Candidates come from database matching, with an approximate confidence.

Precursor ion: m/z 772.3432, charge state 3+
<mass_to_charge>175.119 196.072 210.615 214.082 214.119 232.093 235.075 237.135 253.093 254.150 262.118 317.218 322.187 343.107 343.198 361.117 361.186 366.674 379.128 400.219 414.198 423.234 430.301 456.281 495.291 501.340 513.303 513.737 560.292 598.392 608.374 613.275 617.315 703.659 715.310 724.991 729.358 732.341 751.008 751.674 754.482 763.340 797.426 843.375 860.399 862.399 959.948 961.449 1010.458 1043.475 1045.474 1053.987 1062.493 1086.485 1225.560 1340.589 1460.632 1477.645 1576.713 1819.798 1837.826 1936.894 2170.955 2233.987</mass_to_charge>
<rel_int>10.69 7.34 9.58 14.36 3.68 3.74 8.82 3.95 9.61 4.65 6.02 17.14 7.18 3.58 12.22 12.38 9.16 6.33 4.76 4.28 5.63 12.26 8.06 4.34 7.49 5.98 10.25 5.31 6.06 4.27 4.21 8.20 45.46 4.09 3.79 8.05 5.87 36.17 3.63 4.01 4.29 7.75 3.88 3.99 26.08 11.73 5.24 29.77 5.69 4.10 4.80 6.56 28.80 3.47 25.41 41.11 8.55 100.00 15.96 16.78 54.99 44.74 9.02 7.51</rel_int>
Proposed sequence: GSSM(ox)VNFVHDYTTQDGHTFR (confident)
Molecular formula: C99H143N29O34S | Explained intensity: 75% | Cleavages seen: 18 of 19 | Protein match: 30S ribosomal protein S3ae (rps3ae, A0A060HH27) | Residues: 107-126 | Protein's organism: Nitrososphaera viennensis | Order taken from the database: G1-S2
Ion assignments:
  175.119 y1
  214.082 b3-H2O
  214.119 internal VN
  232.093 b3
  235.075 internal SM(ox)
  237.135 internal VH
  253.093 internal HD
  262.118 internal NF
  322.187 y2
  361.117 b4-H2O
  361.186 internal VNF
  366.674 y6(2+)
  379.128 b4
  414.198 b5-CH4SO
  423.234 y3
  560.292 y4
  617.315 y5
  715.310 y6-NH3
  732.341 y6
  751.008 p-CH4SO(3+)
  843.375 y7-NH3
  860.399 y7
  862.399 y14(2+)
  959.948 y16-H2O(2+)
  961.449 y8
  1045.474 y9-NH3
  1062.493 y9
  1225.560 y10
  1340.589 y11
  1477.645 y12
  1576.713 y13
  1837.826 y15
  1936.894 y16
  2170.955 y18

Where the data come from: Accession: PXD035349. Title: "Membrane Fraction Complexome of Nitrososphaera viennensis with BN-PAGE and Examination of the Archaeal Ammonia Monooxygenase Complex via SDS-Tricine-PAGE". organism=Nitrososphaera viennensis EN76. Sample details: strain: EN76; material: membrane fraction; medium: freshwater medium with ammonium chloride and pyruvate; setting: continuous bioreactor culture; extract: n-dodecyl-beta-D-maltoside solubilised membrane proteins, gel bands. Enzyme used for proteolysis: trypsin. Mass spectrometer: Q Exactive HF. These are deconvoluted peaks, so an ion of higher charge, the precursor included, can appear at its 1+ m/z.